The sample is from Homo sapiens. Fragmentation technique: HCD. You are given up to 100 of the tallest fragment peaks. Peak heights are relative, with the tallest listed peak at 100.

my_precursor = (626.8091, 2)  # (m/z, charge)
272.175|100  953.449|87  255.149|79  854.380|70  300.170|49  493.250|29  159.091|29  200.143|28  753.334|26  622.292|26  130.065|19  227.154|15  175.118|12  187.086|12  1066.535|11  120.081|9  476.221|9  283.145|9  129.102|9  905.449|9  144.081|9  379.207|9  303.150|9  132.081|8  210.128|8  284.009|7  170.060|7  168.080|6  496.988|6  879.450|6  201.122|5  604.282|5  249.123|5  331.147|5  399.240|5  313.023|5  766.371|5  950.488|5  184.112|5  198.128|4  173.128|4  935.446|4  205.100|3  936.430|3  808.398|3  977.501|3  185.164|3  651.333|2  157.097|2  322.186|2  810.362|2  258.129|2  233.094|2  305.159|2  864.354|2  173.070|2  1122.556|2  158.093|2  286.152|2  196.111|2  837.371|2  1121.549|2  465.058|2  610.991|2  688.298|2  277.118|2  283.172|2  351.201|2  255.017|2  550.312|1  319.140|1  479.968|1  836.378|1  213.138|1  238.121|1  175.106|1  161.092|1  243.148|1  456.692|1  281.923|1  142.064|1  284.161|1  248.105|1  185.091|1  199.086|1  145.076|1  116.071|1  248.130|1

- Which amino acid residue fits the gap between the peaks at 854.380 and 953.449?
  The difference is 99.069, which corresponds to valine (V), residue mass 99.068.

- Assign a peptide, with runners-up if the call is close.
  - WLVTMENGFR	very strong

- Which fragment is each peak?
  F immonium: 120.081
y1-NH3: 158.093
W immonium: 159.091
int(VT-CO): 173.128
y1: 175.118
int(VT): 201.122
int(TM-CO): 205.100
int(TM): 233.094
a2: 272.175
b2: 300.170
y2-NH3: 305.159
int(NGF): 319.140
y2: 322.186
y3: 379.207
b3: 399.240
y4-NH3: 476.221
y4: 493.250
y5-H2O: 604.282
y5: 622.292
y6: 753.334
y7-H2O: 836.378
y7: 854.380
y8-H2O: 935.446
y8-NH3: 936.430
y8: 953.449
y9: 1066.535

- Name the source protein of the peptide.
  Protein FAM170A (FAM170A, A1A519), residues 220 to 229.